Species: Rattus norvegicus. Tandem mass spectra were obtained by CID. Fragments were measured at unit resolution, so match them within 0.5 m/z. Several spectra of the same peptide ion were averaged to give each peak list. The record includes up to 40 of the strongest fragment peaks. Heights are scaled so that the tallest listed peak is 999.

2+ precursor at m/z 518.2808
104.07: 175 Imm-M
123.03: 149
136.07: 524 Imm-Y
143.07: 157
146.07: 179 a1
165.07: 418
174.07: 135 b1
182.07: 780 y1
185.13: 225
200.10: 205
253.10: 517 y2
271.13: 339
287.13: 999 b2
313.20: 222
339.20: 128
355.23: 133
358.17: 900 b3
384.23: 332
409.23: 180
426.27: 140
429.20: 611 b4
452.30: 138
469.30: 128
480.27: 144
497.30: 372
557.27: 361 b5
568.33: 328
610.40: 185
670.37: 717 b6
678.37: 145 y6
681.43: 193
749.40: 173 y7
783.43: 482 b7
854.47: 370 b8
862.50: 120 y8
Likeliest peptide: [+42.0106]-MIAAQLLAY
Assignment confidence: firm
Elemental formula: C48H78N10O13S
Calculated mass: 1034.5471 Da
Matched intensity: 64%
Bonds covered: 8 of 8
Protein: Hexokinase-1 (Hk1, P05708)
Residues: 1-9
Species: Rattus norvegicus
Residues whose order the peaks leave open: none